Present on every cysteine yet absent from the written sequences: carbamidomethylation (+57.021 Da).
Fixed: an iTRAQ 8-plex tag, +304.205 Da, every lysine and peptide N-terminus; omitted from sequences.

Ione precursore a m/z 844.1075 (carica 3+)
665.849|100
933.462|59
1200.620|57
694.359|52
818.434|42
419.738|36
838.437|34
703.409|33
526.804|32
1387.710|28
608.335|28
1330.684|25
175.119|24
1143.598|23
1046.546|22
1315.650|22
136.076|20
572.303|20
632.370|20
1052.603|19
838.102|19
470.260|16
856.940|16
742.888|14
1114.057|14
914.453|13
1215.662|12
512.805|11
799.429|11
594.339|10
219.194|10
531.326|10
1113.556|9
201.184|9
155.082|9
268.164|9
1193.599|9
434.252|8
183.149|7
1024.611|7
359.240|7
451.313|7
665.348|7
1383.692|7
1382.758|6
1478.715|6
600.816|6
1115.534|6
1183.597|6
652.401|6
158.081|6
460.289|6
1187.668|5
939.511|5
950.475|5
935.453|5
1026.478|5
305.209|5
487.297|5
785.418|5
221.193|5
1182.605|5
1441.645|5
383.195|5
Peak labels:
175.119 → y1+
359.240 → y3+
460.289 → y4+
531.326 → y5+
632.370 → y6+
703.409 → y7+
818.434 → y8+
933.462 → y9+
1046.546 → y10+
1143.598 → y11+
572.303 → y11++
1200.620 → y12+
600.816 → y12++
1315.650 → y13+
1478.715 → y14+
419.738 → b4++
939.511 → b5+
470.260 → b5++
1052.603 → b6+
526.804 → b6++
1215.662 → b7+
608.335 → b7++
1330.684 → b8+
665.849 → b8++
1387.710 → b9+
694.359 → b9++
742.888 → b10++
799.429 → b11++
856.940 → b12++
914.453 → b13++
1182.605 → y12-H2O+
1183.597 → y12-NH3+
1113.556 → b18-NH3++
1024.611 → a6+
1187.668 → a7+
838.102 → prec-H2O+++
838.437 → prec-NH3+++
155.082 → internal-GP
268.164 → internal-GPL
383.195 → internal-DGPL
136.076 → imm(Y)
1114.057 → b18-NH3++ 13C
Match: YRVDTLYDGPLDDATATAIR
Certainty: firm, 99%
Next best: n/a
Modified residues: only the fixed ones
Share of listed intensity explained: 86%
Bonds covered: 15 of 19
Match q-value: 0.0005
Source protein: Tr-type G domain-containing protein (PTTT1_LOCUS10886, A0A8J9X1A3)
Residues: 256-275
Precursor neutral mass: 2529.301 Da
Order not fixed by the main ion series: Y1-D4, A18-I19

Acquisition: Sampled organism(s): Phaeodactylum tricornutum. Sample details: material: cells. Proteolysis: trypsin. For these measurements the instrument was LTQ Orbitrap Velos.